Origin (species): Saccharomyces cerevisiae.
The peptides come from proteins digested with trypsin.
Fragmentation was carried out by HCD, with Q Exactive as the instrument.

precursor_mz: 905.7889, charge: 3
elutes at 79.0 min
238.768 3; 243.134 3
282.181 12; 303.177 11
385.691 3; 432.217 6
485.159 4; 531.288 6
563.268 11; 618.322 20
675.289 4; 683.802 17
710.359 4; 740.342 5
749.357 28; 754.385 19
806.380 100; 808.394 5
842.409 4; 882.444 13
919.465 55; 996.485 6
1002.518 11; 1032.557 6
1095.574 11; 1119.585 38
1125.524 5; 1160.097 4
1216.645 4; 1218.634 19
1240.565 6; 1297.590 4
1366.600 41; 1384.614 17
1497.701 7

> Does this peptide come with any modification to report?
No, nothing to report.

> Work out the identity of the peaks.
303.177: y2 +QR, 432.217: y3 +E, 531.288: y4 +V, 618.322: y5 +S, 749.357: y6 +M, 806.380: y7 +G, 919.465: y8 +I, 1032.557: y9 +L, 1119.585: y10 +S, 1218.634: y11 +V, 754.385: b7, 882.444: b8 +Q, 996.485: b9 +N, 1125.524: b10 +E, 1240.565: b11 +D, 1297.590: b12 +G, 1384.614: b13 +S, 1497.701: b14 +L, 1366.600: b13-H2O

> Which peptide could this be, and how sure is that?
WPGATQIQNEDGSLVSLIGMSVEQR (highly likely, 90%); alternatively PWGATQIQNEDGSLVSLIGMSVEQR (less likely, 10%)

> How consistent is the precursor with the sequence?
The calculated m/z equals 905.7851; accordingly, the error equals +4.2 ppm.

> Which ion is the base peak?
The peak at m/z 806.380 is y7: the last 7 residues (GMSVEQR), charge 1+.

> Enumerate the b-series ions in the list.
b7, b8, b9, b10, b11, b12, b13 and b14.

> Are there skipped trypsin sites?
No.